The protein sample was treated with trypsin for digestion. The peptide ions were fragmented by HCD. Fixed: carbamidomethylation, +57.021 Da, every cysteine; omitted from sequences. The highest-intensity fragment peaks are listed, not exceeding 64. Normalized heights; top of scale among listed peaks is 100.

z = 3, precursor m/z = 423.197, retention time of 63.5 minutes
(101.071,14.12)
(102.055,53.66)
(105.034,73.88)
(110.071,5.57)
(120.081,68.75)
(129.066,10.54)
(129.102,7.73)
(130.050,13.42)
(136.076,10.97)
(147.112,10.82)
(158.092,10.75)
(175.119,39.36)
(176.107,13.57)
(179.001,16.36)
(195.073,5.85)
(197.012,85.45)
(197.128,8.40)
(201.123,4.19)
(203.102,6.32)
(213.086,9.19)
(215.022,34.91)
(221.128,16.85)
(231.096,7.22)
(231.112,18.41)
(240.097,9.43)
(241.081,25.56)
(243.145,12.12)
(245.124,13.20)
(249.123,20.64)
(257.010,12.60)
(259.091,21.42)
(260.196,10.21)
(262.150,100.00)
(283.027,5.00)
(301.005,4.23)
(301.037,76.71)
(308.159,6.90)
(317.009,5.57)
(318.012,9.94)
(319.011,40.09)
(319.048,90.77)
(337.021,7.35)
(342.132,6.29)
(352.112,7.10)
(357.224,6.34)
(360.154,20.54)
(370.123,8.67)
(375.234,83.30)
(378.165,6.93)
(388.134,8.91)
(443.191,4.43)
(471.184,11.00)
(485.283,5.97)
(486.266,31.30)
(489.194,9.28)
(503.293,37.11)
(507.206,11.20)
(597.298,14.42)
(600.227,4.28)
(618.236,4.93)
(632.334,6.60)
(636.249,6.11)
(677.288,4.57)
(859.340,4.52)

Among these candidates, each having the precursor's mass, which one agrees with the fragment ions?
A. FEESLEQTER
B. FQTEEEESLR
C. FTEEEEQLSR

FTEEEEQLSR, candidate C. Counting the matched b and y ions gives 1 for A, 2 for B and 9 for C.

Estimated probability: 99%
Peaks accounted for: 101.071 -> immonium Q; 102.055 -> immonium E; 120.081 -> immonium F; 158.092 -> y1-17; 175.119 -> y1; 201.123 -> internal-LS; 203.102 -> internal-TE-28; 213.086 -> internal-TE-18; 221.128 -> a2; 231.096 -> internal-TE; 231.112 -> b2-18; 241.081 -> internal-EE-18; 243.145 -> y4-18^2; 245.124 -> y2-17; 249.123 -> b2; 259.091 -> internal-EE; 262.150 -> y2; 308.159 -> y5-17^2; 357.224 -> y3-18; 360.154 -> b3-18; 370.123 -> internal-EEE-18; 375.234 -> y3; 378.165 -> b3; 388.134 -> internal-EEE; 485.283 -> y4-18; 486.266 -> y4-17; 489.194 -> b4-18; 503.293 -> y4; 507.206 -> b4; 618.236 -> b5-18; 632.334 -> y5; 636.249 -> b5